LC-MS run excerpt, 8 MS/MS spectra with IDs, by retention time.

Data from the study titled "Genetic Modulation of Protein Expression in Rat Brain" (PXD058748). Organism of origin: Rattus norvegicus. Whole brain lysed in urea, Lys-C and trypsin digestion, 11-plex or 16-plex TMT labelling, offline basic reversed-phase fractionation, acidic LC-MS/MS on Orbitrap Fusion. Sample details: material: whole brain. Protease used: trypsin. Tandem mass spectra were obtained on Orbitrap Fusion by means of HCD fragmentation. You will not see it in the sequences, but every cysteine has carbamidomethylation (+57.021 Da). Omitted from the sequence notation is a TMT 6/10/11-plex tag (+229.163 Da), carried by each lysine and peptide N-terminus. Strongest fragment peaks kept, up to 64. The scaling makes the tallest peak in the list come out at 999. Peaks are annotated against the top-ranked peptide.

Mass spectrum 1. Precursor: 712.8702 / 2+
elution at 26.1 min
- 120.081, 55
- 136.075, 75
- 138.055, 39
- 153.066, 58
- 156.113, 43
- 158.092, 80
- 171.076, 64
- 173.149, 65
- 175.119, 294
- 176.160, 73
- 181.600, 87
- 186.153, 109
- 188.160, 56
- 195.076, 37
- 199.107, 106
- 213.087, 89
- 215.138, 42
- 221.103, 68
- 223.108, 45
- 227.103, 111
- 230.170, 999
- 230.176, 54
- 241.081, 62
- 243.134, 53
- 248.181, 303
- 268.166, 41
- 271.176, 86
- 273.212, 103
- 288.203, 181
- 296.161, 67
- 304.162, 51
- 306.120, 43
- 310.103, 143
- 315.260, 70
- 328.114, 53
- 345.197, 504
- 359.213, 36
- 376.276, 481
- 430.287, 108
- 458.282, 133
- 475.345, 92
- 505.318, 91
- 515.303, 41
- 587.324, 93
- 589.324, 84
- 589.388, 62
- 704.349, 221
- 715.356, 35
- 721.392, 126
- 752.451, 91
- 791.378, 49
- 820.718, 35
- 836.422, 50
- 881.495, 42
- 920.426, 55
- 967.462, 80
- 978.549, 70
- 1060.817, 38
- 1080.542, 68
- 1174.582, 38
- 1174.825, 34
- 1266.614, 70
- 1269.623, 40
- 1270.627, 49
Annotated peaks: 376.276 -> y1 +K, 505.318 -> y2 +E, 721.392 -> y4 +SE, 836.422 -> y5 +D, 967.462 -> y6 +M, 1080.542 -> y7 +I, 345.197 -> b1 +D, 458.282 -> b2 +I, 589.324 -> b3 +M, 704.349 -> b4 +D, 791.378 -> b5 +S, 920.426 -> b6 +E, 430.287 -> a2, 230.170 -> whole tag
Ranked matches:
* DIMDSEEK (prob. 99%)
Modifications: only the fixed ones
Molecular formula: C54[13C]8H103N11[15N]2O22S
Cleavages seen: 7 of 7
Precursor neutral mass: 1423.726 Da

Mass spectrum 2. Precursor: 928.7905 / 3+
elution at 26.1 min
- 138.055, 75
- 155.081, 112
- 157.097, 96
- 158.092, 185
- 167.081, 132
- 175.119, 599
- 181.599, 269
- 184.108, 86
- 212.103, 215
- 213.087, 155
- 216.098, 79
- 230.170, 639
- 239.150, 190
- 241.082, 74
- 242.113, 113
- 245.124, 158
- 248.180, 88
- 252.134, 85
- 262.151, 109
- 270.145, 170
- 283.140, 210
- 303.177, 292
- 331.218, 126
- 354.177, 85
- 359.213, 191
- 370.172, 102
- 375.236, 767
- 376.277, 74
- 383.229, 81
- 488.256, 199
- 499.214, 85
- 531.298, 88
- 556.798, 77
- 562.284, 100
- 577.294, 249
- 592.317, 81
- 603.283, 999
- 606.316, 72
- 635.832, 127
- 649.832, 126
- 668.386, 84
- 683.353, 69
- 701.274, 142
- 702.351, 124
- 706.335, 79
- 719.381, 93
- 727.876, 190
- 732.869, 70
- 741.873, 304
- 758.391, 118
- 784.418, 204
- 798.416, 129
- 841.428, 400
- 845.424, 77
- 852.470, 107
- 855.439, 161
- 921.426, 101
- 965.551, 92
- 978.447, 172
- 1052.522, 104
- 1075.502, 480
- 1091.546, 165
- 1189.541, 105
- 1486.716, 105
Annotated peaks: 175.119 -> y1 +R, 262.151 -> y2 +S, 375.236 -> y3 +L, 577.294 -> y5 +SD, 706.335 -> y6 +E, 921.426 -> y8 +SQ, 978.447 -> y9 +G, 1075.502 -> y10 +P, 1189.541 -> y11 +N, 1486.716 -> y14 +PSL, 1091.546 -> y21²⁺, 359.213 -> b1 +E, 488.256 -> b2 +E, 603.283 -> b3 +D, 702.351 -> b4 +V, 606.316 -> b9²⁺, 649.832 -> b10²⁺ +S, 741.873 -> b12²⁺ +PS, 798.416 -> b13²⁺ +L, 855.439 -> b14²⁺ +N, 158.092 -> y1-NH3, 245.124 -> y2-NH3, 841.428 -> b5-NH3, 1052.522 -> b7-NH3, 562.284 -> b8-NH3²⁺, 732.869 -> b12-H2O²⁺, 331.218 -> a1, 155.081 -> internal PG, 184.108 -> internal PN-CO, 212.103 -> internal PN, 216.098 -> internal SQ, 242.113 -> internal PGS, 283.140 -> internal PNA, 354.177 -> internal PNAA, 370.172 -> internal PGSQ, 499.214 -> internal PGSQE, 230.170 -> whole tag
Ranked matches:
* EEDVRPNAASPSLNPGSQESDLSR (prob. 99%)
Modifications: only the fixed ones
Molecular formula: C111[13C]4H187N34[15N]O45
Cleavages seen: 16 of 23
Precursor neutral mass: 2783.350 Da

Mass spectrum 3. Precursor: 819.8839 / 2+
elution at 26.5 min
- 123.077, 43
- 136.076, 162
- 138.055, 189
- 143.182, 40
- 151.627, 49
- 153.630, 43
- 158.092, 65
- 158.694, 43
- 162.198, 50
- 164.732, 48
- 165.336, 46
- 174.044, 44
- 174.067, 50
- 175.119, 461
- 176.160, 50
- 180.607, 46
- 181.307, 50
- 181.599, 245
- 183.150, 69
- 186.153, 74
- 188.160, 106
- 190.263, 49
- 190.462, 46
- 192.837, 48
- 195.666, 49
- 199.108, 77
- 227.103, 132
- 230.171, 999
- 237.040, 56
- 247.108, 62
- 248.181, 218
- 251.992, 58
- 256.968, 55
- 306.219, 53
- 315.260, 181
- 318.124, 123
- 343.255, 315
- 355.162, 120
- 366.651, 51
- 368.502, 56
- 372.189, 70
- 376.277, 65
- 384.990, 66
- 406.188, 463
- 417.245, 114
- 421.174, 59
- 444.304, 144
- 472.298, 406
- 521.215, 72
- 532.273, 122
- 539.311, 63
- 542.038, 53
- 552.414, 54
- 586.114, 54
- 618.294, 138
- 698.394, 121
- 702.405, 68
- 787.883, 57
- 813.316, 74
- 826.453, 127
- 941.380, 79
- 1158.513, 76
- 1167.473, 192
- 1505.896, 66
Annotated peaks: 175.119 -> y1 +R, 406.188 -> y3 +AC, 521.215 -> y4 +D, 813.316 -> y6 +YE, 941.380 -> y7 +Q, 1167.473 -> y9 +PE, 343.255 -> b1 +L, 472.298 -> b2 +E, 698.394 -> b4 +PE, 826.453 -> b5 +Q, 158.092 -> y1-NH3, 318.124 -> y2-NH3, 315.260 -> a1, 444.304 -> a2, 355.162 -> internal PEQ, 421.174 -> internal EQY, 136.076 -> immonium Y, 230.171 -> whole tag
Ranked matches:
* LEPEQYEDACR (prob. 99%)
Modifications: only the fixed ones
Molecular formula: C66[13C]4H108N17[15N]O25S
Cleavages seen: 7 of 10
Precursor neutral mass: 1637.753 Da

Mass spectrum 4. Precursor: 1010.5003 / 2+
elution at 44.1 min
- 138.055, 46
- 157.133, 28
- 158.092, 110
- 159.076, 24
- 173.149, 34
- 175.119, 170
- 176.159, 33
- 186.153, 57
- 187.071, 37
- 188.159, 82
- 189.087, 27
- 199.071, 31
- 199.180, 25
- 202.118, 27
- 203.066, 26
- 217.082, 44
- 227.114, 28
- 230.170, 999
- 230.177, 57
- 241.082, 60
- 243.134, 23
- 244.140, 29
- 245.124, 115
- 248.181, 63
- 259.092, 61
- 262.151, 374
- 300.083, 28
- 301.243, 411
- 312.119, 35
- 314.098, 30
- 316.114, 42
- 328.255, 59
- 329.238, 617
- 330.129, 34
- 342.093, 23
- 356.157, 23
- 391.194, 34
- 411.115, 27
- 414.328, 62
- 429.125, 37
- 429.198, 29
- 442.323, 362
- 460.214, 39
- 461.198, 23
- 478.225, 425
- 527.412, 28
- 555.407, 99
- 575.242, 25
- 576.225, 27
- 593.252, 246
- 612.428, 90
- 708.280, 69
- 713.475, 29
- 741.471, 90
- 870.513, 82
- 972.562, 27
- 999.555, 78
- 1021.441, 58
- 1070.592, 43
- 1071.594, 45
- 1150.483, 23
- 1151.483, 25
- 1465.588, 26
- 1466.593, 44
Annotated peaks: 175.119 -> y1 +R, 262.151 -> y2 +S, 391.194 -> y3 +E, 478.225 -> y4 +S, 593.252 -> y5 +D, 708.280 -> y6 +D, 1021.441 -> y9 +ALE, 1150.483 -> y10 +E, 1465.588 -> y13 +GEE, 329.238 -> b1 +V, 442.323 -> b2 +L, 555.407 -> b3 +L, 612.428 -> b4 +G, 741.471 -> b5 +E, 870.513 -> b6 +E, 999.555 -> b7 +E, 1070.592 -> b8 +A, 158.092 -> y1-NH3, 244.140 -> y2-H2O, 245.124 -> y2-NH3, 460.214 -> y4-H2O, 461.198 -> y4-NH3, 575.242 -> y5-H2O, 576.225 -> y5-NH3, 301.243 -> a1, 414.328 -> a2, 527.412 -> a3, 713.475 -> a5, 159.076 -> internal GE-CO, 187.071 -> internal GE, 189.087 -> internal SE-CO, 199.071 -> internal SE-H2O, 203.066 -> internal DS, 217.082 -> internal SE, 241.082 -> internal EE-H2O, 243.134 -> internal LE, 259.092 -> internal EE, 312.119 -> internal EEA-H2O, 316.114 -> internal GEE, 330.129 -> internal EEA, 429.198 -> internal LGEE, 230.170 -> whole tag, 1071.594 -> b8 M+1, 1151.483 -> y10 M+1, 1466.593 -> y13 M+1
Ranked matches:
* VLLGEEEALEDDSESR (prob. 99%)
Modifications: only the fixed ones
Molecular formula: C81[13C]4H139N20[15N]O35
Cleavages seen: 14 of 15
Precursor neutral mass: 2018.986 Da

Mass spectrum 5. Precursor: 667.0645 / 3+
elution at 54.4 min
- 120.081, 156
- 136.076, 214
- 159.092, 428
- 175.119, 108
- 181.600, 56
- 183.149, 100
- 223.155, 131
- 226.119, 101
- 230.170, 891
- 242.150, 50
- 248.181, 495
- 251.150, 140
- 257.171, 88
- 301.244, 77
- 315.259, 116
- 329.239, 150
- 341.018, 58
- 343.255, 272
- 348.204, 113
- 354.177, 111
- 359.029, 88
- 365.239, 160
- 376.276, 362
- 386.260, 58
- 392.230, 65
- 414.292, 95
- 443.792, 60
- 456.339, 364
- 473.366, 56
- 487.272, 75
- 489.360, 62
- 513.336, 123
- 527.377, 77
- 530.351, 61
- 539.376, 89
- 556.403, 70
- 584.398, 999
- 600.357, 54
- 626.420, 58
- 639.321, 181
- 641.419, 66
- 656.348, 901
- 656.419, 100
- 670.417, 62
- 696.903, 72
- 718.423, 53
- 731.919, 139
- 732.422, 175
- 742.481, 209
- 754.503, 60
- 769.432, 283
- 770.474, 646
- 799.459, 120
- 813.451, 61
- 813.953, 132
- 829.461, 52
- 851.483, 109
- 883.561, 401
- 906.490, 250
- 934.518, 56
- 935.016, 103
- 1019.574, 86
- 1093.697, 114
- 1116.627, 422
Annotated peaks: 175.119 -> y1 +R, 656.348 -> y5, 769.432 -> y6 +L, 906.490 -> y7 +H, 1019.574 -> y8 +L, 1116.627 -> y9 +P, 343.255 -> b1 +L, 456.339 -> b2 +I, 584.398 -> b3 +Q, 770.474 -> b4 +W, 883.561 -> b5 +L, 1093.697 -> b7 +PL, 639.321 -> y5-NH3, 315.259 -> a1, 556.403 -> a3, 742.481 -> a4, 223.155 -> internal LH-CO, 226.119 -> internal PQ, 242.150 -> internal IQ, 251.150 -> internal LH, 348.204 -> internal PLH, 354.177 -> internal PQQ, 159.092 -> immonium W, 230.170 -> whole tag
Ranked matches:
* LIQWLPLHLPQQQR (prob. 99%)
Modifications: only the fixed ones
Molecular formula: C91[13C]4H152N25[15N]O21
Cleavages seen: 10 of 13
Precursor neutral mass: 1998.172 Da

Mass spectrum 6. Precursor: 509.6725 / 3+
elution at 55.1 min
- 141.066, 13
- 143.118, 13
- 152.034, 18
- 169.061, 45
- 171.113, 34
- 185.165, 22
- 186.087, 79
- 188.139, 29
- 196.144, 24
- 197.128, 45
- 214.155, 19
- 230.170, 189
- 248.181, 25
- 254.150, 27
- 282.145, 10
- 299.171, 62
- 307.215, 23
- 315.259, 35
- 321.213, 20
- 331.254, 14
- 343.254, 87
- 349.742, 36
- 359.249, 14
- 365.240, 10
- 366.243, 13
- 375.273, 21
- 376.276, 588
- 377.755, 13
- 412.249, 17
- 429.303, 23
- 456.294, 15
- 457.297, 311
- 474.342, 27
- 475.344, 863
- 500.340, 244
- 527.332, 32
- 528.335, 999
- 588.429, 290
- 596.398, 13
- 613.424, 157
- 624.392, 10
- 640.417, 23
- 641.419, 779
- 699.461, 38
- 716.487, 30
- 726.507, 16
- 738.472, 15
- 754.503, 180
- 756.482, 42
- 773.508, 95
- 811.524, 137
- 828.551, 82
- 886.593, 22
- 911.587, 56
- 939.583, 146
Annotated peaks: 376.276 -> y1 +K, 475.344 -> y2 +V, 588.429 -> y3 +I, 716.487 -> y4 +Q, 773.508 -> y5 +G, 886.593 -> y6 +L, 500.340 -> y7²⁺ +I, 343.254 -> b1 +L, 457.297 -> b2 +N, 528.335 -> b3 +A, 641.419 -> b4 +I, 754.503 -> b5 +L, 811.524 -> b6 +G, 939.583 -> b7 +Q, 359.249 -> y1-NH3, 699.461 -> y4-NH3, 756.482 -> y5-NH3, 624.392 -> b4-NH3, 315.259 -> a1, 429.303 -> a2, 613.424 -> a4, 726.507 -> a5, 911.587 -> a7, 143.118 -> internal LG-CO, 171.113 -> internal LG, 186.087 -> internal NA, 299.171 -> internal NAI, 230.170 -> whole tag
Ranked matches:
* LNAILGQIVK (prob. 99%)
Modifications: only the fixed ones
Molecular formula: C65[13C]8H129N15[15N]2O17
Cleavages seen: 9 of 9
Precursor neutral mass: 1525.996 Da

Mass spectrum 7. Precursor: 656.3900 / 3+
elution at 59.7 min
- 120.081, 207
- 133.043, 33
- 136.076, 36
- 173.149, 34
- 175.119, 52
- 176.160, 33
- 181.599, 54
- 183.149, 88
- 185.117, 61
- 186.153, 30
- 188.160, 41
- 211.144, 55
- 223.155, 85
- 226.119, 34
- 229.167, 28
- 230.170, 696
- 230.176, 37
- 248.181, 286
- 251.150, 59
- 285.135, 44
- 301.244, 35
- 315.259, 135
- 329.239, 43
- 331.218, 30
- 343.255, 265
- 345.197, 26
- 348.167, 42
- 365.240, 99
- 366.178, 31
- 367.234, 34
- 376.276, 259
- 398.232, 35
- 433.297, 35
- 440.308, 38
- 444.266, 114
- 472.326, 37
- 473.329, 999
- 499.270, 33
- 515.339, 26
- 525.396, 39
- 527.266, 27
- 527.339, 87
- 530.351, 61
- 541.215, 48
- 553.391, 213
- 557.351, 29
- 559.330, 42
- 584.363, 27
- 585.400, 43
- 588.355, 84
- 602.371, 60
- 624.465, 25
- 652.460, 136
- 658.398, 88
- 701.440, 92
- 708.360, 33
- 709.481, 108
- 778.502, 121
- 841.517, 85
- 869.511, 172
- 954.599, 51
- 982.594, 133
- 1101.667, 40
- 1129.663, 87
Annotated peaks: 376.276 -> y1 +K, 473.329 -> y2 +P, 588.355 -> y3 +D, 701.440 -> y4 +L, 343.255 -> b1 +L, 440.308 -> b2 +P, 553.391 -> b3 +L, 652.460 -> b4 +V, 709.481 -> b5 +G, 869.511 -> b6 +C, 982.594 -> b7 +L, 1129.663 -> b8 +F, 315.259 -> a1, 525.396 -> a3, 624.465 -> a4, 841.517 -> a6, 954.599 -> a7, 1101.667 -> a8, 183.149 -> internal PL-CO, 211.144 -> internal PL, 223.155 -> internal HL-CO, 251.150 -> internal HL, 285.135 -> internal FH, 366.178 -> internal HLD, 367.234 -> internal PLVG, 527.266 -> internal PLVGC, 120.081 -> immonium F, 133.043 -> immonium C(cam), 230.170 -> whole tag
Ranked matches:
* LPLVGCLFHLDPK (prob. 99%)
Modifications: only the fixed ones
Molecular formula: C87[13C]8H153N19[15N]2O21S
Cleavages seen: 12 of 12
Precursor neutral mass: 1966.148 Da

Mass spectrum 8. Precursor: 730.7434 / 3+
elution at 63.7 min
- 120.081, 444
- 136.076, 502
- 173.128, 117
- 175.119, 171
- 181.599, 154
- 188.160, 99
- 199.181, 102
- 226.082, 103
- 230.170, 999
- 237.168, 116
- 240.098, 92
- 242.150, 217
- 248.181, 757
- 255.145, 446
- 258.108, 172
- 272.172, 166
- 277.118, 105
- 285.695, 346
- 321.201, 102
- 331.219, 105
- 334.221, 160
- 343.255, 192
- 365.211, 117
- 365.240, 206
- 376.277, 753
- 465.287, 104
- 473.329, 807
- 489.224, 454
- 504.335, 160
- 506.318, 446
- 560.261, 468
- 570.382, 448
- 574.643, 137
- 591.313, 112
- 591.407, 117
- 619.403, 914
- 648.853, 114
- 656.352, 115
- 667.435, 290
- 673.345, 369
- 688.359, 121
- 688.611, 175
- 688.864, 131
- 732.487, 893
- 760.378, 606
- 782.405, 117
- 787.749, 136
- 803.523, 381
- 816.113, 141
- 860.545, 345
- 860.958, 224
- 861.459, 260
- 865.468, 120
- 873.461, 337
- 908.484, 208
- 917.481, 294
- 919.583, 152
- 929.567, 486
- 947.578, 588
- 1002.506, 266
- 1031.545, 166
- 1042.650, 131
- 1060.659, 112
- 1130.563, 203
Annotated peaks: 175.119 -> y1 +R, 272.172 -> y2 +P, 489.224 -> y4 +GC, 560.261 -> y5 +A, 673.345 -> y6 +L, 760.378 -> y7 +S, 873.461 -> y8 +L, 1002.506 -> y9 +E, 1130.563 -> y10 +Q, 343.255 -> b1 +L, 506.318 -> b2 +Y, 619.403 -> b3 +L, 732.487 -> b4 +L, 803.523 -> b5 +A, 860.545 -> b6 +G, 947.578 -> b7 +S, 1060.659 -> b8 +L, 255.145 -> y2-NH3, 929.567 -> b7-H2O, 1042.650 -> b8-H2O, 591.407 -> a3, 919.583 -> a7, 240.098 -> internal QE-H2O, 242.150 -> internal LQ, 258.108 -> internal QE, 136.076 -> immonium Y, 230.170 -> whole tag
Ranked matches:
* LYLLAGSLQELSLAGCPR (prob. 99%)
Modifications: only the fixed ones
Molecular formula: C95[13C]4H165N24[15N]O28S
Cleavages seen: 16 of 17
Precursor neutral mass: 2189.208 Da